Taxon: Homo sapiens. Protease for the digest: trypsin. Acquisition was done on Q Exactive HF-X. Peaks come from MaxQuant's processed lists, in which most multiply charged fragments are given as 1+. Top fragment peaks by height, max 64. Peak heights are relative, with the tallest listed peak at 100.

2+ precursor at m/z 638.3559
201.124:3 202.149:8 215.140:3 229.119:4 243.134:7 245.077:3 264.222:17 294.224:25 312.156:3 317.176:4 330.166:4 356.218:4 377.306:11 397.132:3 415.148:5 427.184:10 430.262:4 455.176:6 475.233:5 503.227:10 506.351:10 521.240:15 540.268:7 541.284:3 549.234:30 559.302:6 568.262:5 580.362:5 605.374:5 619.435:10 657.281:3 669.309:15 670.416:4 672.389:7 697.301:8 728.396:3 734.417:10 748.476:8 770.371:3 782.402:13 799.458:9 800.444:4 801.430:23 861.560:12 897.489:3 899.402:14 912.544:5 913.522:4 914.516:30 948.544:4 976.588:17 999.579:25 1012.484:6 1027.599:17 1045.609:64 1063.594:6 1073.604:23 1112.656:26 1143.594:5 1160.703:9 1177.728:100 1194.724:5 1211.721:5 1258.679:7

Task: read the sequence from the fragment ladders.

In neutral form, the 2+ precursor at m/z 638.3559 has a mass of 1274.697 Da.

y-ion ladder, read starting at the C-terminus, from H2O plus a proton (19.018):
y? 264.222: +245.204 = unidentified residues
y? 377.306: +113.084 = L/I
y? 506.351: +129.045 = E
y? 619.435: +113.084 = L/I
y? 748.476: +129.041 = E
y? 861.560: +113.084 = L/I
y? 976.588: +115.028 = D
y? 1143.594: +167.006 = S(+79.97)
What remains between the final y ion and the whole peptide (MH+)? 132.11 = K(+4.03)

b series, reading in from the N-terminus, initial value a proton (1.007):
b? 415.148: +414.141 = unidentified residues
b? 657.281: +242.133 = a gap that may be E + L/I, or K + N (this step gives no order)
b? 770.371: +113.090 = L/I
b? 899.402: +129.031 = E
b? 1012.484: +113.082 = L/I
Step from the final b ion to the whole peptide (MH+ - H2O): 245.21 = unidentified residues

Putting the steps together: K[Label:2H(4)]S[Phospho]DLELEL(245.204 Da). This is not a full sequence. Any L could be I.

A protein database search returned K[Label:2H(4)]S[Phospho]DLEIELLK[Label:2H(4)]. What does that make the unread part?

- LK[Label:2H(4)]: calculated 245.204, observed 245.204
Its calculated mass is 1274.697 Da, and the precursor gives 1274.697.

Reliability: almost certain, 99%
Peak identities: 264.22 [y2], 377.31 [y3], 506.35 [y4], 619.44 [y5], 748.48 [y6], 861.56 [y7], 976.59 [y8], 1143.59 [y9], 415.15 [b3], 657.28 [b5], 770.37 [b6], 899.40 [b7], 1012.48 [b8], 1045.61 [y9-H3PO4], 202.15 [b2-H3PO4], 317.18 [b3-H3PO4], 430.26 [b4-H3PO4], 559.30 [b5-H3PO4], 672.39 [b6-H3PO4], 801.43 [b7-H3PO4], 914.52 [b8-H3PO4], 1027.60 [b9-H3PO4], 356.22 [internal LEI]